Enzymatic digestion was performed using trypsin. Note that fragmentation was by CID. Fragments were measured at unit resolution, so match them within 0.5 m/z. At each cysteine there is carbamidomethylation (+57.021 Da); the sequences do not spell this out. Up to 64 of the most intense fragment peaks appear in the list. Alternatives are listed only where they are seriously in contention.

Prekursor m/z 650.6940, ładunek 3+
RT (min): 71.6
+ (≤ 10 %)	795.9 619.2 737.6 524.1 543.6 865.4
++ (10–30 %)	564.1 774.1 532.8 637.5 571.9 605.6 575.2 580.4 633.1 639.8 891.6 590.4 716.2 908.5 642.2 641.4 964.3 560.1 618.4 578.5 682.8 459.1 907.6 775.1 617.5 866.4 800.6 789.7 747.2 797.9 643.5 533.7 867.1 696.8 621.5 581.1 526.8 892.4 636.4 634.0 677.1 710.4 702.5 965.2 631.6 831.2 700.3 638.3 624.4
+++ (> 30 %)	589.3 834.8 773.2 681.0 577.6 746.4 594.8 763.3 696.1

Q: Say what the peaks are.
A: {"571.9": "y12^2+", "532.8": "b9^2+", "589.3": "b10^2+ +L", "696.1": "b13^2+ +GGV", "746.4": "b14^2+ +T", "867.1": "b17^2+ +GLA"}

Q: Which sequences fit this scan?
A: EHDLSLLQQLGGVTGLAAK
Match confidence: very high, 99%

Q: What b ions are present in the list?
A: b9, b10, b13, b14 and b17.

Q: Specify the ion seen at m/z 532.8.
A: m/z 532.8, ion b9^2+, the first 9 residues (EHDLSLLQQ), charge 2+.

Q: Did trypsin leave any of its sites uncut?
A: There are none.

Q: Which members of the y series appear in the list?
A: y12.